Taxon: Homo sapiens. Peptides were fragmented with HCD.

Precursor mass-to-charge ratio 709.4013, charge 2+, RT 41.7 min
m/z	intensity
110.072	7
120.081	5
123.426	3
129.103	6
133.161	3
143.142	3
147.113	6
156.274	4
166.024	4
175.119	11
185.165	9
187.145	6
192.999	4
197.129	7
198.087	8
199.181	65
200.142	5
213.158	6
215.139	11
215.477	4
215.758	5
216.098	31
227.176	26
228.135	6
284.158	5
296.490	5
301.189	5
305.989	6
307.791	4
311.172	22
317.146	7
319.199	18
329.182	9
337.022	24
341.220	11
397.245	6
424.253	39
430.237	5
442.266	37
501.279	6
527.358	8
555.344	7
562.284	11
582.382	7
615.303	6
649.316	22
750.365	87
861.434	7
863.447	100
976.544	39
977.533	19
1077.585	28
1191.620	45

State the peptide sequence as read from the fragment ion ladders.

The precursor ion at m/z 709.4013 carries charge 2+, so its neutral mass is 1416.788 Da.

Stepping through the y ions from the C-terminus, beginning from water plus a proton (19.018):
y1 147.113: +128.095 = K
y3 319.199: +172.086 = a gap, perhaps A + T
y(n) 562.284: +243.085 = a gap, perhaps D + Q, or E + N, or G + W
y(n) 649.316: +87.032 = S
y(n) 750.365: +101.049 = T
y(n) 863.447: +113.082 = L/I
y(n) 976.544: +113.097 = L/I
y(n) 1077.585: +101.041 = T
y(n) 1191.620: +114.035 = N
Remainder from the last y ion to MH+: 226.18 = maybe L/I + L/I

b ions read from the N-terminal end; the starting point is a proton (1.007):
b2 227.176: +226.169 = maybe L/I + L/I
b3 341.220: +114.044 = N
b4 442.266: +101.046 = T

So far the sequence reads <gap 226.169>NTLLTS<gap 243.085><gap 172.086>K, with masses in place of the unread parts. L = Leu or Ile.

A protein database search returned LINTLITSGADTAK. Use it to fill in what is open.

Gap 226.169 -> LI (226.168)
Gap 243.085 -> GAD (243.086)
Gap 172.086 -> TA (172.085)
The whole peptide comes to 1416.782 Da, against 1416.788 measured.

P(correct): 0.99
What each peak is: 863.447 [y9]; 750.365 [y8]; 199.181 [a2]; 1191.620 [y12]; 976.544 [y10]; 424.253 [b4-H2O]; 442.266 [b4]; 216.098 [int. NT]; 1077.585 [y11]; 227.176 [b2]; 311.172 [int. INT-H2O]; 649.316 [y7]; 319.199 [y3]; 341.220 [b3]; 215.139 [int. TL]; 562.284 [y6]; 329.182 [int. INT]; 198.087 [int. NT-H2O]; 197.129 [int. TL-H2O]; 317.146 [int. TSGA]; 187.145 [int. TL-CO]; 129.103 [y1-H2O]; 228.135 [int. IN]; 147.113 [y1]; 301.189 [y3-H2O]; 200.142 [y2-H2O]